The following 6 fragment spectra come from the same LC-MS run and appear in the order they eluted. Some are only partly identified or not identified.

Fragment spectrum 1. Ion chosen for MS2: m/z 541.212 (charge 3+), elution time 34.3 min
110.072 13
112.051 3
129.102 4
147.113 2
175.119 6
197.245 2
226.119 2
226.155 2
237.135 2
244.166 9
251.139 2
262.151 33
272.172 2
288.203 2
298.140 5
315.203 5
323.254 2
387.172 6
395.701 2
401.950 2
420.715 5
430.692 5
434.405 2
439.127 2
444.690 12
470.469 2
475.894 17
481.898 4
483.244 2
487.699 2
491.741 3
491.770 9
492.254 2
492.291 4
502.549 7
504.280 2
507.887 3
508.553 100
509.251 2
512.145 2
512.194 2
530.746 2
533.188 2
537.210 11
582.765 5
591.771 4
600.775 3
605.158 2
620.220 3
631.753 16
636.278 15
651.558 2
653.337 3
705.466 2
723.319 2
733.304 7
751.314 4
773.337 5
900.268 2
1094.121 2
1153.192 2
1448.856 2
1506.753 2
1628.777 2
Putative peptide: S(+79.97)RS(+79.97)ASSLHVC(+57.02)DSR - strong or S(+79.97)RSAS(+79.97)SLHVC(+57.02)DSR - very weak or S(+79.97)RSASS(+79.97)LHVC(+57.02)DSR - very weak
Same sequence; the site is what is uncertain.
Modified residues: phosphorylation on S1, phosphorylation on S3 and carbamidomethylation on C10 | Molecular formula: C56H98N22O28P2S | Matched intensity: 59% | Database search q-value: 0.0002 | Protein: Serine and arginine-rich splicing factor 11 (Srsf11, F6RDI8) | Neutral mass: 1620.614 Da
What each peak is for the leading candidate: 110.072 = immonium H, 175.119 = y1, 237.135 = int. HV, 262.151 = y2, 387.172 = y6 2+, 444.690 = b8-H3PO4 2+, 508.553 = precursor-H3PO4 3+, 512.194 = int. HVC(+57.02)D, 530.746 = y9 2+, 537.210 = y4, 600.775 = y11-H3PO4 2+, 631.753 = b11-H3PO4 2+, 636.278 = y5, 751.314 = b7-H3PO4, 773.337 = y6

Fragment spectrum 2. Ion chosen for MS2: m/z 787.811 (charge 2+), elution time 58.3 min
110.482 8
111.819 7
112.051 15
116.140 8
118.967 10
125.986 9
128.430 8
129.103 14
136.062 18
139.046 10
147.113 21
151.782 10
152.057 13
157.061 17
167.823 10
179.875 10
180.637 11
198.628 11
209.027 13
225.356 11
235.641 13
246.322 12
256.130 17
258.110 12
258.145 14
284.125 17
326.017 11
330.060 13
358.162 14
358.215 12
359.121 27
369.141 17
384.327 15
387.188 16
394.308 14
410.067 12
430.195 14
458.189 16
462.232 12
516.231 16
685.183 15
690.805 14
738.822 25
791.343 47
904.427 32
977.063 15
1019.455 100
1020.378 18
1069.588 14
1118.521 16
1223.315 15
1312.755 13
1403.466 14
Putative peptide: SS(+79.97)DSVDIEEQEEK - weak or S(+79.97)SDSVDIEEQEEK - very weak or SSDS(+79.97)VDIEEQEEK - very weak
Same sequence; the site is what is uncertain.
Protein: Telomere-associated protein RIF1 (Rif1, Q6PR54) | Neutral mass: 1573.607 Da
What each peak is for the leading candidate: 129.103 = y1-H2O, 147.113 = y1, 157.061 = b2-H3PO4, 258.110 = int. EQ, 258.145 = y2-H2O, 358.162 = int. DIE, 359.121 = b4-H3PO4, 387.188 = y3-H2O, 458.189 = b5-H3PO4, 516.231 = y4-NH3, 738.822 = precursor-H3PO4 2+, 791.343 = y6, 904.427 = y7, 1019.455 = y8, 1118.521 = y9

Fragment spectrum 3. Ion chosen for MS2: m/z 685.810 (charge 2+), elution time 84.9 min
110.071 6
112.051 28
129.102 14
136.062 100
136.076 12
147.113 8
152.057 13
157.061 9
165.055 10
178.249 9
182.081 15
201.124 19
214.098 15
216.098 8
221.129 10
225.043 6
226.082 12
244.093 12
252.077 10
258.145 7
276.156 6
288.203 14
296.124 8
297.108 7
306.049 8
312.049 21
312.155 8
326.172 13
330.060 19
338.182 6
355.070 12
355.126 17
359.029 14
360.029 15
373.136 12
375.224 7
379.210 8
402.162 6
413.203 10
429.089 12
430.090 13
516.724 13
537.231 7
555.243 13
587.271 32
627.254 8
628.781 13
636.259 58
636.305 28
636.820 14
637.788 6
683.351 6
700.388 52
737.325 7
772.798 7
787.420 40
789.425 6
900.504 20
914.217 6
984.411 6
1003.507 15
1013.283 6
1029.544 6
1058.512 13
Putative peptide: S(+79.97)SSELSPEVVEK - weak or SS(+79.97)SELSPEVVEK - very weak or SSS(+79.97)ELSPEVVEK - very weak
Same sequence; the site is what is uncertain.
Protein: Serine/arginine repetitive matrix protein 2 (Srrm2, Q8BTI8) | Neutral mass: 1369.605 Da
What each peak is for the leading candidate: 129.102 = y1-H2O, 147.113 = y1, 157.061 = b2-H3PO4, 244.093 = b3-H3PO4, 258.145 = y2-H2O, 276.156 = y2, 326.172 = int. PEV, 373.136 = b4-H3PO4, 375.224 = y3, 413.203 = int. SPEV, 636.820 = precursor-H3PO4 2+, 700.388 = y6, 787.420 = y7, 900.504 = y8, 1029.544 = y9

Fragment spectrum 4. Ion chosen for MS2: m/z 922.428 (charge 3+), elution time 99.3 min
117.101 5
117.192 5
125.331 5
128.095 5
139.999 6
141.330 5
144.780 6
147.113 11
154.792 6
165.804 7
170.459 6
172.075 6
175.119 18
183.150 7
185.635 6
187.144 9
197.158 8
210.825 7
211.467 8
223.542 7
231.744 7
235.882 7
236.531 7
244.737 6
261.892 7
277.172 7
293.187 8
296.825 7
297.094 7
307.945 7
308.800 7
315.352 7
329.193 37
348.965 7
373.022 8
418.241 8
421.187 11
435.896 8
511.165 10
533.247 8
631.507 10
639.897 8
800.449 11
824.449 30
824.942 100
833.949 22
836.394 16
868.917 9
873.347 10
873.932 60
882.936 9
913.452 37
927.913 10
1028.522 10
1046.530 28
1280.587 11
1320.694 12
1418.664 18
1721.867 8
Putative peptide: GGPPSHPSPVPPSSSSPS(+79.97)PLGGSTLC(+57.02)GGK - very weak or GGPPSHPSPVPPSSSS(+79.97)PSPLGGSTLC(+57.02)GGK - very weak or GGPPSHPSPVPPSSS(+79.97)SPSPLGGSTLC(+57.02)GGK - very weak
Same sequence; the site is what is uncertain.
Neutral mass: 2764.262 Da
What each peak is for the leading candidate: 147.113 = y1, 421.187 = y4, 533.247 = b6, 836.394 = y9, 913.452 = b10, 1028.522 = y11-H2O, 1046.530 = y11

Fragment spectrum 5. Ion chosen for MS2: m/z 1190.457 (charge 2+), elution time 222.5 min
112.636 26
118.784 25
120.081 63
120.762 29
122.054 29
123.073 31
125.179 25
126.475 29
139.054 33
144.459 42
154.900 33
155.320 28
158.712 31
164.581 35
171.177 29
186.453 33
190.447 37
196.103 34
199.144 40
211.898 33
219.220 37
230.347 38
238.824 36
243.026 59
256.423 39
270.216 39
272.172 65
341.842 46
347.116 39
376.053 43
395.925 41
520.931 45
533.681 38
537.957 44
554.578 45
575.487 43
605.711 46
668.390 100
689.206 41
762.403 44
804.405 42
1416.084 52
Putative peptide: GGSS(+79.97)PSQS(+79.97)PC(+57.02)SDFEEPWLPR - very weak or GGSSPSQS(+79.97)PC(+57.02)S(+79.97)DFEEPWLPR - very weak or GGSSPS(+79.97)QS(+79.97)PC(+57.02)SDFEEPWLPR - very weak or GGS(+79.97)SPSQS(+79.97)PC(+57.02)SDFEEPWLPR - very weak
Same sequence; the site is what is uncertain.
Neutral mass: 2378.899 Da
What each peak is for the leading candidate: 120.081 = immonium F, 272.172 = y2, 668.390 = y5

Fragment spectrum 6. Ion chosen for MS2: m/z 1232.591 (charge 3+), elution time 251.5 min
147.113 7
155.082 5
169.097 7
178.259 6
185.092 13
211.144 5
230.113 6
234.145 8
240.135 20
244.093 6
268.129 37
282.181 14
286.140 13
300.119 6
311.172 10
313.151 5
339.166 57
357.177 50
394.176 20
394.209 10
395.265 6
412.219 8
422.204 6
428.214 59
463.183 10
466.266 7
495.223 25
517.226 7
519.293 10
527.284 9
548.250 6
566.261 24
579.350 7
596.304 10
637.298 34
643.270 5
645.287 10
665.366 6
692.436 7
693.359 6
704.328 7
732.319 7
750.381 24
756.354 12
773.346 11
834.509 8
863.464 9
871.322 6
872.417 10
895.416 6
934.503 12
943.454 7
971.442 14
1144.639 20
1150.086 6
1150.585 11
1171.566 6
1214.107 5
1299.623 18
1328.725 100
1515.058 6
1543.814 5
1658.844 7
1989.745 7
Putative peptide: (+42.01)-AATAAVS(+79.97)PSDYLQPAAATTQDSQPSPLALLAATC(+57.02)SK - strong or (+42.01)-AATAAVSPS(+79.97)DYLQPAAATTQDSQPSPLALLAATC(+57.02)SK - very weak
Same sequence; the site is what is uncertain.
Modified residues: acetylation on the N-terminus, phosphorylation on S7 and carbamidomethylation on C34 | Molecular formula: C155H252N41O59PS | Matched intensity: 82% | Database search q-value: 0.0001 | Protein: Transcription factor Sp2 (Sp2, Q9D2H6) | Neutral mass: 3694.751 Da
What each peak is for the leading candidate: 147.113 = y1, 169.097 = int. PA, 185.092 = b2, 211.144 = int. PL, 230.113 = int. TQ, 234.145 = y2, 240.135 = int. PAA, 244.093 = int. QD, 268.129 = b3-H2O, 282.181 = int. PLA, 286.140 = b3, 300.119 = int. PSD, 311.172 = int. PAAA, 313.151 = int. SQP, 339.166 = b4-H2O, 357.177 = b4, 394.176 = y3, 395.265 = int. PLAL, 412.219 = int. PAAAT, 428.214 = b5, 463.183 = int. PSDY, 466.266 = int. PSPLA, 495.223 = y4, 527.284 = b6, 548.250 = y5-H2O, 566.261 = y5, 579.350 = int. PSPLAL, 596.304 = b7-H3PO4, 637.298 = y6, 693.359 = b8-H3PO4, 704.328 = int. PSDYLQ, 750.381 = y7, 863.464 = y8, 895.416 = b10-H3PO4, 934.503 = y9, 1144.639 = y11, 1150.086 = y23 2+, 1150.585 = y23 2+ 13C, 1171.566 = b12-H3PO4, 1214.107 = y24 2+, 1299.623 = b13-H3PO4, 1328.725 = y13, 1543.814 = y15, 1658.844 = y16

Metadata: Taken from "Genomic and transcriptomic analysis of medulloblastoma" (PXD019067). Source species: Mus musculus. Primary cerebellar neural progenitor cells, trypsin digestion, phosphopeptide analysis; nano-LC (EASY-nLC 1200, PepMap C18, 260 min gradient) on Orbitrap Fusion Lumos, data-dependent HCD MS/MS, label-free; PEAKS Studio 8.5. Experimental condition: material: cerebellar neural progenitor cells (primary culture); extract: phosphopeptides. Proteins were digested with trypsin.